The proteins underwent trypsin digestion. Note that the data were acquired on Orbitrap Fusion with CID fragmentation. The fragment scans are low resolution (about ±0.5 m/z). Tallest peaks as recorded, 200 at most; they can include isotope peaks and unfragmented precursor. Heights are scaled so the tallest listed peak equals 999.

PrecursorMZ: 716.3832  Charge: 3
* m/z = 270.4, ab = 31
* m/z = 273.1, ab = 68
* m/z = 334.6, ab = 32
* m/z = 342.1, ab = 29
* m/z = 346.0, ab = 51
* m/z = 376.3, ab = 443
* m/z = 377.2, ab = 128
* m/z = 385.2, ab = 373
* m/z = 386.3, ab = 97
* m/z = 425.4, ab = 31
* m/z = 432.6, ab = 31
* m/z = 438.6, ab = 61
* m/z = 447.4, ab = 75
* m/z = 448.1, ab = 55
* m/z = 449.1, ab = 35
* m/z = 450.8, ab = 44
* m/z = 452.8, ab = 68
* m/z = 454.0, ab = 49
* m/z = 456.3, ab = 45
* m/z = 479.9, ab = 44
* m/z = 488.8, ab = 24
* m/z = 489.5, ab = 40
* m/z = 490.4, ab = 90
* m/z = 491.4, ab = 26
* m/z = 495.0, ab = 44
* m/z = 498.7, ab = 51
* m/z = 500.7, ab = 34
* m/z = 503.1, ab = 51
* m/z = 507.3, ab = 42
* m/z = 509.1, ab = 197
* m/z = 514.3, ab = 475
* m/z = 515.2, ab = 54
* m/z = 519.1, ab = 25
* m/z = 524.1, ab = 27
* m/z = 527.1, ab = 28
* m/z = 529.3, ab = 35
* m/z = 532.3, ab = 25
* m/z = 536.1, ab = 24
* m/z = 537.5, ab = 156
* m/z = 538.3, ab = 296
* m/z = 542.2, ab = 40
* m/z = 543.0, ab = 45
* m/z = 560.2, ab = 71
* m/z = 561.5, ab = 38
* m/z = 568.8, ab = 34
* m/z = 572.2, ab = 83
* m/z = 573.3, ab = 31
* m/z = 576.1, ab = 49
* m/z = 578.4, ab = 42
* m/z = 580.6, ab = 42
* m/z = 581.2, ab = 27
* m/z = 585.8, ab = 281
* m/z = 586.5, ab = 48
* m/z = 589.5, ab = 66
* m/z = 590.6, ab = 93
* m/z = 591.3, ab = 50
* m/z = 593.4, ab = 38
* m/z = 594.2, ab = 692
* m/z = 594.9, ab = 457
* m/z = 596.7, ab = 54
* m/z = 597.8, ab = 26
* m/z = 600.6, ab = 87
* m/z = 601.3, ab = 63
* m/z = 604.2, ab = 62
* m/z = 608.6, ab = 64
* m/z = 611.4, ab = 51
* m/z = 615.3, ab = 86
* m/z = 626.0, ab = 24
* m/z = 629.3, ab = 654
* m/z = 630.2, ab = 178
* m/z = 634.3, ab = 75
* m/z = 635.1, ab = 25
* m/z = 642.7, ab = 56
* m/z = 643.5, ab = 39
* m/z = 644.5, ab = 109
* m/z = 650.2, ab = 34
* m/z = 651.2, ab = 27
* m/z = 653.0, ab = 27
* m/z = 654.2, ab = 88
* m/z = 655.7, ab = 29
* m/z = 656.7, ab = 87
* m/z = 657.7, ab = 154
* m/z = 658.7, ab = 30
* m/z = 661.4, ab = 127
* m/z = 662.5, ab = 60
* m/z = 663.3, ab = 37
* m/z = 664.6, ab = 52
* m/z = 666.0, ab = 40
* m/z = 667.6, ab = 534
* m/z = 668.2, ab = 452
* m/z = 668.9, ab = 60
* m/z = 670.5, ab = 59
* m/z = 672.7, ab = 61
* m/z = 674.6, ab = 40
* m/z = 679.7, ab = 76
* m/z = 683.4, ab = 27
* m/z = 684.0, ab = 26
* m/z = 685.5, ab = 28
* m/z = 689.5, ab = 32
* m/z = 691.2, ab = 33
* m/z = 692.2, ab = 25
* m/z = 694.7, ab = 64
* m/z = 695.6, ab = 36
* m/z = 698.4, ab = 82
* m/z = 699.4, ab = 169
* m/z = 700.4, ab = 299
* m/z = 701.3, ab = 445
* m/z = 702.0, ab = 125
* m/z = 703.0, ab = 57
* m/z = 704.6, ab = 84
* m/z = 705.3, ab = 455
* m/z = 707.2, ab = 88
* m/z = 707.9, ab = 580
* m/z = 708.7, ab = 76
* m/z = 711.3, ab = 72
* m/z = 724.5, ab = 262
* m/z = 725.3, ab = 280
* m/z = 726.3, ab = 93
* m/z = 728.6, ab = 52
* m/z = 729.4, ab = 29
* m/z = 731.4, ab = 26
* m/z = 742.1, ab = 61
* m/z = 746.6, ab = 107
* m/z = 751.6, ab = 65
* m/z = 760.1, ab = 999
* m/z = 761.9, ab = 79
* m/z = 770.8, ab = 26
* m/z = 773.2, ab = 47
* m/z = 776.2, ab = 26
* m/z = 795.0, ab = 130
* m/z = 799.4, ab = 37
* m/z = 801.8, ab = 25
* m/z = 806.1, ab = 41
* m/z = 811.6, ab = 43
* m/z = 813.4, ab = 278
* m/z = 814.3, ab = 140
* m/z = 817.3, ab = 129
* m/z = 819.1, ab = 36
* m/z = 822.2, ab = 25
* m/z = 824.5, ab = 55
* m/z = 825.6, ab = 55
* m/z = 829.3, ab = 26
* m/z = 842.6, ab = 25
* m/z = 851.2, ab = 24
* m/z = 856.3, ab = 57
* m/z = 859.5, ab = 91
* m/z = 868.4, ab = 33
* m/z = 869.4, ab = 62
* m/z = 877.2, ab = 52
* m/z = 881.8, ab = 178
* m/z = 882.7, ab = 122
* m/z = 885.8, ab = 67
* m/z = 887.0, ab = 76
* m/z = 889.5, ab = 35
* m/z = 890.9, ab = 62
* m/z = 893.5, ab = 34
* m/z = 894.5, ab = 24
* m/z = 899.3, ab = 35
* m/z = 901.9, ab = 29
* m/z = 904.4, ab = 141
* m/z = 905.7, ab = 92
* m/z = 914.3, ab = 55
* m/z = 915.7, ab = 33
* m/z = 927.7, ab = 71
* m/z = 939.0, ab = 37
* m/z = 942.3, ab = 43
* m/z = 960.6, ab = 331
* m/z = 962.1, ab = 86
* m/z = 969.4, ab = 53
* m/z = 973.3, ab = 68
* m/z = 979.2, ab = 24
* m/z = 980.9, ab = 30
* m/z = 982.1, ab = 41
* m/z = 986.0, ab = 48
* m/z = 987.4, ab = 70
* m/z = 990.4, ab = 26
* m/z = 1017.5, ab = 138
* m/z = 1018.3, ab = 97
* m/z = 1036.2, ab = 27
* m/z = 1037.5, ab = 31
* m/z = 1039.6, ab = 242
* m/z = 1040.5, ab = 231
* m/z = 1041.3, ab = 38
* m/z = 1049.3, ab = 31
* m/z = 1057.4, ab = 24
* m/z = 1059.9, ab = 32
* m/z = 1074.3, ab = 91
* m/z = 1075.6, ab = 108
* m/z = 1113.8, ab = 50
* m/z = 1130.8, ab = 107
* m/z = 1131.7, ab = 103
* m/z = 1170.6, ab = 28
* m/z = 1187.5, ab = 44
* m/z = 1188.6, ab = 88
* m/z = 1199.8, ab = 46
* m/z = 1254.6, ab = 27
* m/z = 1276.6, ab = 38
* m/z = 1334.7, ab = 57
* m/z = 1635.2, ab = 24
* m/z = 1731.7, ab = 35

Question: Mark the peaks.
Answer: y(3) 385.2, y(4) 514.3, y(5) 629.3, y(6) 700.4, y(7) 813.4, y(8) 960.6, y(9)(2+) 537.5, b(5) 661.4, b(7) 904.4, b(8) 1017.5, b(9)(2+) 538.3, b(10)(2+) 594.2, b(11) 1334.7, b(11)(2+) 667.6, b(12)(2+) 724.5, b(13)(2+) 760.1, b(14)(2+) 817.3, b(15)(2+) 881.8, b(4)-H2O 572.2, y(3)+i 386.3, y(4)+i 515.2, b(4)-H2O+i 573.3, y(5)+i 630.2, b(5)+i 662.5, y(7)+i 814.3

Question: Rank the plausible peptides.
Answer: [TMT6plex]-ADSSAGWLGLFLADEPLR
Confidence in the match: firm
Competing matches: none in contention

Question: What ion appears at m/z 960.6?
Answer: The peak at m/z 960.6 belongs to y(8), i.e. the last 8 residues (FLADEPLR), charge 1+.